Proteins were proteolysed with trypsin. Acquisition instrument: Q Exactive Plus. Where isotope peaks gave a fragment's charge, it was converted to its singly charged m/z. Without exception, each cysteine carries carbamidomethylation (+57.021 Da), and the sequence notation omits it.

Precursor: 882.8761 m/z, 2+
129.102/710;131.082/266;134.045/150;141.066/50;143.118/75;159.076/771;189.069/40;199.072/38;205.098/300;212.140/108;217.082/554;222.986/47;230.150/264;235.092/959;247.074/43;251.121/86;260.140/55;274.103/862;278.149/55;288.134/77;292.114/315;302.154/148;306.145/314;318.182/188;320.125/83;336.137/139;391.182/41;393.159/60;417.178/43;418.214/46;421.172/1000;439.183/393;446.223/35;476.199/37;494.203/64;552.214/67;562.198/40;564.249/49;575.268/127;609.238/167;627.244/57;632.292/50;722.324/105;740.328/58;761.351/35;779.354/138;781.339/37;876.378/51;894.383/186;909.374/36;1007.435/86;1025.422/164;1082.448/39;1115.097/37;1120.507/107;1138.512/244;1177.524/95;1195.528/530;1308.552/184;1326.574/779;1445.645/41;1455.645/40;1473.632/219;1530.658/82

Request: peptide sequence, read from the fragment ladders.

Precursor: m/z 882.8761; charge: 2+; neutral mass: 1763.738 Da.

We read the y series from the C-terminus, starting from water plus a proton (19.018):
y1 134.045: +115.027 = D
y2 235.092: +101.047 = T
y3 292.114: +57.022 = G
y4 439.183: +147.069 = F
y6 627.244: +188.061 = a gap, perhaps G + M, or S + T
y7 740.328: +113.084 = L/I
Last y ion to MH+: 1024.42 = residues left unassigned

Reading from the N-terminal end, the b series starts at a proton (1.007):
b2 230.150: +229.143 = a gap, perhaps K + T
b4 446.223: +216.073 = a gap, perhaps D + T, or E + S
b5 575.268: +129.045 = E
b6 632.292: +57.024 = G
b7 779.354: +147.062 = F
b8 894.383: +115.029 = D
b9 1025.422: +131.039 = M
b10 1138.512: +113.090 = L/I
b11 1195.528: +57.016 = G
b12 1326.574: +131.046 = M
b13 1473.632: +147.058 = F
b14 1530.658: +57.026 = G
Last b -> MH+ - H2O (whole peptide): 216.08 = a gap, perhaps D + T, or E + S

Reading, N- to C-terminus: [gap 229.143][gap 216.073]EGFDMLGMFGTD (unresolved stretches are given as masses). Read L as L or I.

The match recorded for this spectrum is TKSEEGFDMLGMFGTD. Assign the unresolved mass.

Gap 229.143 -> TK (229.143)
Gap 216.073 -> SE (216.075)
Calculated mass 1763.738 Da; observed 1763.738 Da.

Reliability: high, 99%
Matched peaks: y4-H2O = 421.17, y2 = 235.09, y3-H2O = 274.10, b12 = 1326.57, int GT = 159.08, y2-H2O = 217.08, b11 = 1195.53, y4 = 439.18, y3 = 292.11, int FGT = 306.15, int GF = 205.10, int GT-CO = 131.08, b2 = 230.15, b10 = 1138.51, b13 = 1473.63, b8 = 894.38, b12-H2O = 1308.55, y6-H2O = 609.24, b9 = 1025.42, y1 = 134.05, int MLG = 302.15, int GMF = 336.14, b7 = 779.35, b5 = 575.27, b2-H2O = 212.14, b10-H2O = 1120.51, y7-H2O = 722.32, b11-H2O = 1177.52, int GFD = 320.13, b14 = 1530.66, int FGT-H2O = 288.13, y5-H2O = 552.21, int GMFG = 393.16, y7 = 740.33, y6 = 627.24, b8-H2O = 876.38, b6 = 632.29, int GT-H2O = 141.07, int DMLG = 417.18, int DM = 247.07, a13 = 1445.65, int GM = 189.07, b7-H2O = 761.35, b4 = 446.22